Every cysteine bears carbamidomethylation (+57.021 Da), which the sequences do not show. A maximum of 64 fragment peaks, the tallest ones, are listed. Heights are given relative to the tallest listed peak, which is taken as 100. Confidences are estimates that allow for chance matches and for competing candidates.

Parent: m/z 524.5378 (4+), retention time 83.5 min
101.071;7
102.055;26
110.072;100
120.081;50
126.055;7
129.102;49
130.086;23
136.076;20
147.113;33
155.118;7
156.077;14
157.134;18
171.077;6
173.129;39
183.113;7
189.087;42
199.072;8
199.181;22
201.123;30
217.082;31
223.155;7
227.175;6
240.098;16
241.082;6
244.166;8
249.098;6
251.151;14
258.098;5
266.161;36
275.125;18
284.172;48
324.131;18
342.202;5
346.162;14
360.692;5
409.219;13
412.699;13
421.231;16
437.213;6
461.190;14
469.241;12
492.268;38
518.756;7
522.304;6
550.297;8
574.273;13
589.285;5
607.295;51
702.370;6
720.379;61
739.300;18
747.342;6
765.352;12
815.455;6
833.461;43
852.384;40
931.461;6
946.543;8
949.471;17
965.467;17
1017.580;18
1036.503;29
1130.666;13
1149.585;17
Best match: LSEEQQHIIAILLDAHHK
Probability correct: 99%
Modified residues: none; Elemental formula: C93H151N27O28; Monoisotopic mass: 2094.1222 Da; Mass error: -0.0 ppm; Share of listed intensity explained: 75%; Cleavages seen: 12 of 17; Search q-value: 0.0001; From protein: Vitamin D3 receptor (Vdr, P48281); Residues: 124-141; Observed mass: 2094.122 Da; Stretches of unproven order: L1-S2, E3-H7
Fragment annotation: 110.072 = imm H; 720.379 = y6; 607.295 = y5; 129.102 = y1-H2O; 284.172 = y2; 833.461 = y7; 189.087 = int. SE-CO; 852.384 = b7; 173.129 = a2; 492.268 = y4; 266.161 = y2-H2O; 147.113 = y1; 217.082 = int. SE; 201.123 = b2; 102.055 = imm E; 130.086 = y1-NH3; 199.181 = int. II-CO; 1017.580 = y9; 324.131 = int. DAH; 275.125 = int. HH; 1149.585 = b10; 965.467 = b8; 421.231 = y3; 251.151 = int. HI; 461.190 = int. DAHH; 346.162 = int. AHH; 1130.666 = y10; 199.072 = int. SE-H2O; 946.543 = y8; 183.113 = b2-H2O; 101.071 = imm Q; 223.155 = int. HI-CO; 227.175 = int. II; 702.370 = y6-H2O; 815.455 = y7-H2O; 437.213 = int. LDAH; 342.202 = int. LLD; 360.692 = y6²⁺; 589.285 = y5-H2O

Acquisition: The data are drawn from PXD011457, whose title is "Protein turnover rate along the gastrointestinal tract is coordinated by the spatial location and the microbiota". The sample under study is from Mus musculus. Conditions of this sample: fraction: SAX fraction pH 3. The digestion used trypsin. The peptide ions were fragmented by HCD.